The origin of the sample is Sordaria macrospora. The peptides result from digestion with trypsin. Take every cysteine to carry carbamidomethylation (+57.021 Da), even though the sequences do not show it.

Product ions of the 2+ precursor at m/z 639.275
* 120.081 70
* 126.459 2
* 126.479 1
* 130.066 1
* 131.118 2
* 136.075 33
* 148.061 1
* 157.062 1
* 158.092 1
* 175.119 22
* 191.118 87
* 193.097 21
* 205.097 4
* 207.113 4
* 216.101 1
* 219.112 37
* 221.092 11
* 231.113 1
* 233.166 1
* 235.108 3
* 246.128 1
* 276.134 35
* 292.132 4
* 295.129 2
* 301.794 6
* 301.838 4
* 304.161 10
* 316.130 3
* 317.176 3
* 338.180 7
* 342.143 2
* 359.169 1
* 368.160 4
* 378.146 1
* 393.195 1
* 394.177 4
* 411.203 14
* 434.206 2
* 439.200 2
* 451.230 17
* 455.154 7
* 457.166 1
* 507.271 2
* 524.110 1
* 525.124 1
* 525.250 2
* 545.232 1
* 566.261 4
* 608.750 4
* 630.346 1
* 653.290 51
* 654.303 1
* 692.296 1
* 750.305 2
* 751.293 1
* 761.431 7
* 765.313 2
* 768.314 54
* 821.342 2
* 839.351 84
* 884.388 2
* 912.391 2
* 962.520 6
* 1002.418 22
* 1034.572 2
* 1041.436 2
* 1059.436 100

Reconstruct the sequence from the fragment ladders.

Precursor m/z 639.275 at 2+ works out to 1276.535 Da neutral mass.

The y ions, taken from the C-terminus, build up from water plus a proton (19.018):
y1 148.061: +129.043 = E
y2 295.129: +147.068 = F
y3 451.230: +156.101 = R
y4 566.261: +115.031 = D
y5 653.290: +87.029 = S
y6 768.314: +115.024 = D
y7 839.351: +71.037 = A
y8 1002.418: +163.067 = Y
y9 1059.436: +57.018 = G
Last y ion to MH+: 218.11 = a mass that would fit A + F

b ladder, read from the N-terminal end, beginning with a proton (1.007):
b2 219.112: +218.105 = a mass that would fit A + F
b3 276.134: +57.022 = G
b4 439.200: +163.066 = Y

These steps get as far as [gap 218.105]GYADSDRFE, leaving the gaps open.

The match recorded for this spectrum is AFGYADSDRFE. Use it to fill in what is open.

- AF: calculated 218.106, observed 218.105
Peptide mass: 1276.536 Da (calculated).

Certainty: almost certain
Annotation:
| m/z | ion |
|---|---|
| 148.061 | y1 |
| 295.129 | y2 |
| 451.230 | y3 |
| 566.261 | y4 |
| 653.290 | y5 |
| 768.314 | y6 |
| 839.351 | y7 |
| 1002.418 | y8 |
| 1059.436 | y9 |
| 219.112 | b2 |
| 276.134 | b3 |
| 439.200 | b4 |
| 434.206 | y3-NH3 |
| 750.305 | y6-H2O |
| 751.293 | y6-NH3 |
| 821.342 | y7-H2O |
| 1041.436 | y9-H2O |
| 191.118 | a2 |
| 411.203 | a4 |
| 193.097 | internal GY-CO |
| 205.097 | internal FG |
| 207.113 | internal YA-CO |
| 221.092 | internal GY |
| 235.108 | internal YA |
| 292.132 | internal GYA |
| 359.169 | internal SDR |
| 368.160 | internal FGY |
| 120.081 | immonium F |
| 136.075 | immonium Y |